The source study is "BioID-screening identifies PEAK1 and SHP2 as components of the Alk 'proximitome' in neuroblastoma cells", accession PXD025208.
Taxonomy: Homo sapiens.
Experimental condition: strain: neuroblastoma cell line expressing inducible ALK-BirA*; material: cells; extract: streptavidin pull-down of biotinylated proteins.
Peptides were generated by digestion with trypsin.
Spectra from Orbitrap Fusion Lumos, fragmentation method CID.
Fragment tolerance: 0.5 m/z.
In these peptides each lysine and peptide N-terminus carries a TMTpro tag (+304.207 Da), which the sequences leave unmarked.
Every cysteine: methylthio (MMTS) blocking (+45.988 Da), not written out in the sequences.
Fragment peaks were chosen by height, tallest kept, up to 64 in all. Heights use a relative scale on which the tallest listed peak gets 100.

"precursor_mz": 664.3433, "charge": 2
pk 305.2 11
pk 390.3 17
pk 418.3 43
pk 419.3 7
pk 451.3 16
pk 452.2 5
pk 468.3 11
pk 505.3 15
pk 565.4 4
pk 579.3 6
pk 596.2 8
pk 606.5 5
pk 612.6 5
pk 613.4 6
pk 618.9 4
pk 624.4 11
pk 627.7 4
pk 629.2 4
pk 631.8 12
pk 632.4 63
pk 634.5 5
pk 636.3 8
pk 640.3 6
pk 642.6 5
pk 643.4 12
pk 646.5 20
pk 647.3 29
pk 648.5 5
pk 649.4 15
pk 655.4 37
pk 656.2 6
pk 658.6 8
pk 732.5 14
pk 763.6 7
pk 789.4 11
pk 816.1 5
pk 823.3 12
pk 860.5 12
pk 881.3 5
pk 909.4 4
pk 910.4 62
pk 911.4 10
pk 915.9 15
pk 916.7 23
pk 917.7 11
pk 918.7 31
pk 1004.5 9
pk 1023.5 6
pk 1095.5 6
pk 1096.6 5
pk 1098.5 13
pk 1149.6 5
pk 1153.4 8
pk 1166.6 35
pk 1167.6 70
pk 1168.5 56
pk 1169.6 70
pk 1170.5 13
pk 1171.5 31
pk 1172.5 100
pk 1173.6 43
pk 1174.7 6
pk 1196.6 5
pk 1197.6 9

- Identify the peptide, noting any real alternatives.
  LSGGLGAGSCR (firm)

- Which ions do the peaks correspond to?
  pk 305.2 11 unassigned
pk 390.3 17 a1
pk 418.3 43 b1
pk 419.3 7 b1+i
pk 451.3 16 unassigned
pk 452.2 5 unassigned
pk 468.3 11 y4
pk 505.3 15 b2
pk 565.4 4 unassigned
pk 579.3 6 y6-NH3
pk 596.2 8 y6
pk 606.5 5 unassigned
pk 612.6 5 unassigned
pk 613.4 6 unassigned
pk 618.9 4 unassigned
pk 624.4 11 unassigned
pk 627.7 4 unassigned
pk 629.2 4 unassigned
pk 631.8 12 unassigned
pk 632.4 63 unassigned
pk 634.5 5 unassigned
pk 636.3 8 unassigned
pk 640.3 6 unassigned
pk 642.6 5 unassigned
pk 643.4 12 unassigned
pk 646.5 20 unassigned
pk 647.3 29 unassigned
pk 648.5 5 unassigned
pk 649.4 15 unassigned
pk 655.4 37 precursor-H2O^2
pk 656.2 6 unassigned
pk 658.6 8 unassigned
pk 732.5 14 b5
pk 763.6 7 unassigned
pk 789.4 11 b6
pk 816.1 5 unassigned
pk 823.3 12 y9
pk 860.5 12 b7
pk 881.3 5 unassigned
pk 909.4 4 unassigned
pk 910.4 62 y10
pk 911.4 10 y10+i
pk 915.9 15 unassigned
pk 916.7 23 unassigned
pk 917.7 11 unassigned
pk 918.7 31 unassigned
pk 1004.5 9 b9
pk 1023.5 6 unassigned
pk 1095.5 6 unassigned
pk 1096.6 5 unassigned
pk 1098.5 13 unassigned
pk 1149.6 5 unassigned
pk 1153.4 8 b10
pk 1166.6 35 unassigned
pk 1167.6 70 unassigned
pk 1168.5 56 unassigned
pk 1169.6 70 unassigned
pk 1170.5 13 unassigned
pk 1171.5 31 unassigned
pk 1172.5 100 unassigned
pk 1173.6 43 unassigned
pk 1174.7 6 unassigned
pk 1196.6 5 unassigned
pk 1197.6 9 unassigned